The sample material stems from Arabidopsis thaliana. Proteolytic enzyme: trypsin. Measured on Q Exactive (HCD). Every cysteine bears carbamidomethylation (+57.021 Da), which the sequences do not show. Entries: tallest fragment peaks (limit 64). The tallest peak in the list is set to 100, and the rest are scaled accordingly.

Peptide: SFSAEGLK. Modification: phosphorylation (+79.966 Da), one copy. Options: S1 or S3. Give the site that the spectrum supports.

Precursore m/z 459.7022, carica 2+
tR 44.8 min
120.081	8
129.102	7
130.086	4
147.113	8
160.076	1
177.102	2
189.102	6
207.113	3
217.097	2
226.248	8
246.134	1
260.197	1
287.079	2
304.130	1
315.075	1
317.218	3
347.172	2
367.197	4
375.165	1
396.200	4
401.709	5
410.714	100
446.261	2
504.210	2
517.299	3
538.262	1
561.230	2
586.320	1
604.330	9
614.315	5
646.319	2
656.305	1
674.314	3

Assigned site S1: S[Phospho]FSAEGLK. The modification must be on S1, not on S3, to fit b_2 at 315.075 and y_6 at 604.330.

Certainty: 0.99
Fragment matches: 410.71 [precursor-H3PO4++] | 604.33 [y_6] | 120.08 [immonium F] | 147.11 [y_1] | 129.10 [y_1-H2O] | 130.09 [y_1-NH3] | 367.20 [y_7-H2O++] | 517.30 [y_5] | 317.22 [y_3] | 674.31 [b_7-H3PO4] | 446.26 [y_4] | 287.08 [a_2] | 561.23 [b_6-H3PO4] | 217.10 [b_2-H3PO4] | 504.21 [b_5-H3PO4] | 304.13 [b_3-H3PO4] | 375.17 [b_4-H3PO4] | 315.08 [b_2] | 586.32 [y_6-H2O] | 260.20 [y_2]